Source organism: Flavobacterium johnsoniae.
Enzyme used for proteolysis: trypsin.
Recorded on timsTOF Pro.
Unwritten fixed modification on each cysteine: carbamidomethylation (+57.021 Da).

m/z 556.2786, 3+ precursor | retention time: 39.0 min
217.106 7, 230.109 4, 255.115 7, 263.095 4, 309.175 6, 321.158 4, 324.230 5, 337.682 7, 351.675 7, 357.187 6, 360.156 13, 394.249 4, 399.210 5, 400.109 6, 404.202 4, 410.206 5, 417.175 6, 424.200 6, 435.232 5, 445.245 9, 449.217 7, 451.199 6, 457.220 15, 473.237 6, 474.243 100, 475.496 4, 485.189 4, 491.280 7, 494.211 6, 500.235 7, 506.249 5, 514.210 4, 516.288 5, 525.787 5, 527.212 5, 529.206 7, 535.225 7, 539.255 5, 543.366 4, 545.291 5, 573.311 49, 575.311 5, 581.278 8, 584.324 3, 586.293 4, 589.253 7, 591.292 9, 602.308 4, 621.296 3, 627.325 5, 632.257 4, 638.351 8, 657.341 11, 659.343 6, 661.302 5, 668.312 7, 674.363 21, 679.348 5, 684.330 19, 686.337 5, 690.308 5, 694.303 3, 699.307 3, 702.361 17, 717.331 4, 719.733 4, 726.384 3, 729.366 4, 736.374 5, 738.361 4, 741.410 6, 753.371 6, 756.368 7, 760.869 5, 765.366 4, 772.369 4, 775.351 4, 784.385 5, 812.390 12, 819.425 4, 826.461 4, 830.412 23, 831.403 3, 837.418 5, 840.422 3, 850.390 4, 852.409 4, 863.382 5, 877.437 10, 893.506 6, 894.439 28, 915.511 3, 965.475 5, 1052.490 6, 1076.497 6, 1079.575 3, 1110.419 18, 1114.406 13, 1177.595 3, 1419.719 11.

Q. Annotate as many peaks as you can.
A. {"230.109": "b(2)", "337.682": "y(6)++", "360.156": "internal PFD", "399.210": "y(3)-H2O", "410.206": "y(7)-H2O++", "457.220": "y(4)-NH3", "473.237": "internal PFDL", "474.243": "b(4)", "573.311": "y(5)", "589.253": "b(5)", "657.341": "y(6)-NH3", "674.363": "y(6)", "684.330": "b(6)-H2O", "756.368": "b(7)-NH3", "812.390": "b(8)-H2O", "819.425": "y(7)-H2O", "830.412": "b(8)", "837.418": "y(7)", "894.439": "y(8)", "965.475": "y(9)", "1076.497": "b(10)-H2O", "1419.719": "y(13)-H2O"}

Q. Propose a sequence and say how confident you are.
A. TQPFDLAGYTVGQNR (confidence 0.99)

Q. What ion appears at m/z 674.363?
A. m/z 674.363 is identified as y(6), representing the last 6 residues (TVGQNR), charge 1+.

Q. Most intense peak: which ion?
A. m/z 474.243 represents b(4), namely the first 4 residues (TQPF), charge 1+.

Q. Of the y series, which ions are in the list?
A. y5, y6, y7, y8 and y9.

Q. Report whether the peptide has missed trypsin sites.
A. None.